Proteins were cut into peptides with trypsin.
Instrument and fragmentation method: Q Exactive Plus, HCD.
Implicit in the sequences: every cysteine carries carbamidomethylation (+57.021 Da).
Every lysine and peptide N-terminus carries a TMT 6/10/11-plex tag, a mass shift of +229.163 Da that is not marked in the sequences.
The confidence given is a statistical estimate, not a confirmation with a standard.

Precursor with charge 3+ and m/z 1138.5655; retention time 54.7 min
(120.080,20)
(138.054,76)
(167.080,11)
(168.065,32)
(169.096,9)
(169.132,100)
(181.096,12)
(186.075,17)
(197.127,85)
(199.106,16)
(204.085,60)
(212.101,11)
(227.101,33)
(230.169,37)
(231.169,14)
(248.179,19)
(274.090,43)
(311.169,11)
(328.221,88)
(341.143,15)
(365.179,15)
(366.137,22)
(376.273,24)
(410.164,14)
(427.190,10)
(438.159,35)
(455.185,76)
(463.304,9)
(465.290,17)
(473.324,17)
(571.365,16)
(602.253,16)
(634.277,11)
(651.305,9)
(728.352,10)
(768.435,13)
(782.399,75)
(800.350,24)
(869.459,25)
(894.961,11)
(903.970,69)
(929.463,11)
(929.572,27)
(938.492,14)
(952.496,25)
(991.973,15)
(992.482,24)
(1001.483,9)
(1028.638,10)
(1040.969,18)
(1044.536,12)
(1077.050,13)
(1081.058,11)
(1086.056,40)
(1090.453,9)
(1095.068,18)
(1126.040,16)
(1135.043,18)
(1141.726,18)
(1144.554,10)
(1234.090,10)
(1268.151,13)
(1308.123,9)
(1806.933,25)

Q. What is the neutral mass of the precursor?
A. Mass (neutral) 3412.675 Da, computed as (m/z − 1.00728) × 3.

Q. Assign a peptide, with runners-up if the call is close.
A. NIKDVLSCFSDS[+79.9663]PPSTPTFPEGGNPVL, 0.95

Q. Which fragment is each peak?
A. 231.17 (y2), 328.22 (y3), 782.40 (y8), 929.46 (y9), 929.57 (b4), 465.29 (b4^2), 1028.64 (b5), 1141.73 (b6), 571.37 (b6^2), 768.44 (b9^2), 869.46 (b11^2), 1001.48 (b13^2), 1806.93 (b12-98), 903.97 (b12-98^2), 952.50 (b13-98^2), 992.48 (b13-18^2), 1044.54 (b15-98^2), 1095.07 (b16-98^2), 1135.04 (b16-18^2), 1234.09 (b18-18^2), 1308.12 (b19-17^2), 311.17 (NPV internal), 341.14 (PEGG internal), 455.19 (PEGGN internal), 120.08 (imm F), 230.17 (intact tag)

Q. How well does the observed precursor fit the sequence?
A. By calculation the m/z is 1138.5629, which means an error of +2.3 ppm.

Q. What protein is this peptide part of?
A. acetyl-CoA carboxylase (acaca, A0A8M9PK80), residues 1282 to 1308.